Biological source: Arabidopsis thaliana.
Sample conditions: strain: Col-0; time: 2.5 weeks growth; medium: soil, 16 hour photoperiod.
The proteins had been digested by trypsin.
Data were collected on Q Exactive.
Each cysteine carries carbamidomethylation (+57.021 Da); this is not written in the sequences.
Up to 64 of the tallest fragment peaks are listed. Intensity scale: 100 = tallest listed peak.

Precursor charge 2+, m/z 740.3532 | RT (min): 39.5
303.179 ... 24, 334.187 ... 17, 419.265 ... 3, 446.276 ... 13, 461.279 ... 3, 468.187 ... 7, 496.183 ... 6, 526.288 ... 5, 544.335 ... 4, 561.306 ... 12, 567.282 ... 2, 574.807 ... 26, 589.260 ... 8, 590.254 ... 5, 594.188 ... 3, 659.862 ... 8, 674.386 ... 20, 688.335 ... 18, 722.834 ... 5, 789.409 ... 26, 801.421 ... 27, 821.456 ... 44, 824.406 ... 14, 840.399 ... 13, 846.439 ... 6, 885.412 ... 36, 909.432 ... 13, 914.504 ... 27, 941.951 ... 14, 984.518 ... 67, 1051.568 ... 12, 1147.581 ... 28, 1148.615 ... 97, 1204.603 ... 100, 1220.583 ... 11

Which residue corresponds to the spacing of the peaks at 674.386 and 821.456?
Between the peaks lies a gap of 147.070, matching phenylalanine (F), for which the residue mass is 147.068.

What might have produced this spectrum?
M(ox)QGYYFLDISAR
Estimated confidence: very strong

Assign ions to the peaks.
446.276	y4
496.183	b4
561.306	y5
674.386	y6
821.456	y7
984.518	y8
1147.581	y9
1204.603	y10

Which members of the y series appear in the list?
y4, y5, y6, y7, y8, y9 and y10.

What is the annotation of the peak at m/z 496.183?
Peak m/z 496.183 -> b4: the first 4 residues (MQGY), charge 1+.

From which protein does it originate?
NAD(P)H-quinone oxidoreductase subunit N, chloroplastic (ndhN, Q9LVM2), residues 95 to 106.

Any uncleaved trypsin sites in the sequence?
Zero missed sites.